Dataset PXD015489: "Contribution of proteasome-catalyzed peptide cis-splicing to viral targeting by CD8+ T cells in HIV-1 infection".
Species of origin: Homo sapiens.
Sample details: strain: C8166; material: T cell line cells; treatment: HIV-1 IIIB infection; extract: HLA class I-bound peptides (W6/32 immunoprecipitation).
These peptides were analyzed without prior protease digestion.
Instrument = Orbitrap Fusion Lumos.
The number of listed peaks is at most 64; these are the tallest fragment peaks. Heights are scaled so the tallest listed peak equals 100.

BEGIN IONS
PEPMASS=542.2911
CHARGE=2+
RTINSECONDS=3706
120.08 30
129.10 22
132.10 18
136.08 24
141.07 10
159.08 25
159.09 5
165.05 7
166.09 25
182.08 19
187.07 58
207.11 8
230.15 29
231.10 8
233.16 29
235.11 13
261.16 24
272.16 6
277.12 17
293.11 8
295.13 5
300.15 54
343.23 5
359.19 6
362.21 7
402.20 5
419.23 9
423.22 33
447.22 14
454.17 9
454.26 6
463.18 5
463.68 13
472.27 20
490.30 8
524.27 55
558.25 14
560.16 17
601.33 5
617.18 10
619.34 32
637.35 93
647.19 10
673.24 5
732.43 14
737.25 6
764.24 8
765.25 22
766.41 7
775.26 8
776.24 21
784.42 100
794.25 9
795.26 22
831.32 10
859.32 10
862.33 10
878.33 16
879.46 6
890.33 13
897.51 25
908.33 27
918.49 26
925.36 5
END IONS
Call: GELFLTKEF (prob. 99%)
Mods: none
Calculated mass: 1082.5648 Da
Precursor error: +2.6 ppm
Intensity explained: 62%
Protein match: EF-hand calcium-binding domain-containing protein 7 (EFCAB7, A8K855)
Species: Homo sapiens
Order not shown by the fragments: G1-E2
Fragment assignments: 166.09 y(1) | 295.13 y(2) | 423.22 y(3) | 524.27 y(4) | 637.35 y(5) | 784.42 y(6) | 897.51 y(7) | 187.07 b(2) | 300.15 b(3) | 447.22 b(4) | 918.49 b(8) | 277.12 y(2)-H2O | 619.34 y(5)-H2O | 766.41 y(6)-H2O | 159.08 a(2) | 272.16 a(3) | 419.23 a(4) | 230.15 TK internal | 233.16 LF-CO internal | 261.16 LF internal | 343.23 LTK internal | 359.19 TKE internal | 362.21 FLT internal | 472.27 LTKE internal | 490.30 FLTK internal | 120.08 imm(F)